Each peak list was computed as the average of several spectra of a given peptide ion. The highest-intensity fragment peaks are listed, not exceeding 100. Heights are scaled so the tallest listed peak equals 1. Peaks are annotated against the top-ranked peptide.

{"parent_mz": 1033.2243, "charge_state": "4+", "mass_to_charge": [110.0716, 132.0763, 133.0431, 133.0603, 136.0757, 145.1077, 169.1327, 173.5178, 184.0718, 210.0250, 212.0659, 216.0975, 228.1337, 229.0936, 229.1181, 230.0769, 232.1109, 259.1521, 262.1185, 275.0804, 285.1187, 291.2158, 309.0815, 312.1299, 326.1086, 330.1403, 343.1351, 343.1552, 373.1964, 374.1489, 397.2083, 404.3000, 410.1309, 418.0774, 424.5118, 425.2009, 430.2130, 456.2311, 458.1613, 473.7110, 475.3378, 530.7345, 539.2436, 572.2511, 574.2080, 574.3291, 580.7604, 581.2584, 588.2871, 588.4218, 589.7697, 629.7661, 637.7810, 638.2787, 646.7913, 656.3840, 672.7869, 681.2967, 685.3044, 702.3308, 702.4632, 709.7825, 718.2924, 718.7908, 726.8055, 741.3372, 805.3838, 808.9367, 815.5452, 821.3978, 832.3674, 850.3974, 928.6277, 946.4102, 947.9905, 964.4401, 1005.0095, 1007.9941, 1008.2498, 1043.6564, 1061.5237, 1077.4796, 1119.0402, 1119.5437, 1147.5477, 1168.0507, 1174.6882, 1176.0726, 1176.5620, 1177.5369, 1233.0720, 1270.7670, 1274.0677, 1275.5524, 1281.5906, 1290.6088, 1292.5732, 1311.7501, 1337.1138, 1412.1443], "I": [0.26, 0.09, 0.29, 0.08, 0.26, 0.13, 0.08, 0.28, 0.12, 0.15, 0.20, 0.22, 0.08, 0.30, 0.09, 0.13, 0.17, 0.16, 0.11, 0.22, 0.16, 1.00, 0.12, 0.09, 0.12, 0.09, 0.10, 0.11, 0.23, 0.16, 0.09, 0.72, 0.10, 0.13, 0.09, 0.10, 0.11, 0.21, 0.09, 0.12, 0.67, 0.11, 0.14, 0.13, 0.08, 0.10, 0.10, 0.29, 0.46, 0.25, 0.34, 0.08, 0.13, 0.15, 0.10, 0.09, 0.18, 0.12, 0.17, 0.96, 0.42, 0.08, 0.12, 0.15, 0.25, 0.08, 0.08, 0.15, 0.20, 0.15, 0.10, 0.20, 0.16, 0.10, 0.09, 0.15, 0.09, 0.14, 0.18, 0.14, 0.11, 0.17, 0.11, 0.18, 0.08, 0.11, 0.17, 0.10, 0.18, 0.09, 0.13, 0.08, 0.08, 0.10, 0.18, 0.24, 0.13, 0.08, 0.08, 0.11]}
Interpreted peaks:
immonium H	110.07
immonium C(cam)	133.04
immonium Y	136.08
cleaved tag	145.11
internal NT	216.10
internal LN	228.13
internal NN	229.09
internal DL	229.12
internal ND	230.08
b1	259.15
internal NF	262.12
internal NC[Carbamidomethyl]	275.08
y1	291.22
internal NTN-H2O	312.13
internal NTN	330.14
internal NNN	343.14
b2	373.20
internal NC[Carbamidomethyl]V	374.15
y2	404.30
b3-H2O	456.23
internal NNND	458.16
y3	475.34
b4	588.29
y4	588.42
y10²⁺	656.38
b5-NH3	685.30
b5	702.33
y5	702.46
y13²⁺	808.94
y6	815.55
b6-NH3	832.37
y7	928.63
b7-NH3	946.41
y8	1043.66
y17²⁺	1061.52
b8	1077.48
y18²⁺	1119.04
y18²⁺ isotope	1119.54
y9	1174.69
y19²⁺	1176.07
y19²⁺ isotope	1176.56
y20²⁺	1233.07
b10-NH3	1275.55
y21-NH3²⁺	1281.59
b10	1292.57
y10	1311.75
Best hit: [iTRAQ4plex]-NNTNNFNNTNC[Carbamidomethyl]VNNNDNNNYSSMHMDLLNLALK[iTRAQ4plex]
Chance of being right: 0.99
Chemical formula: C163[13C]6H265N53[15N]2O60S3
Monoisotopic mass: 4128.8680 Da
Intensity explained: 60%
Stretches of unproven order: T3-N4, F6-N8, T9-N10, C11-N13, N17-Y20, S21-M23

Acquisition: Source species: Plasmodium falciparum. How were the ions fragmented? By HCD.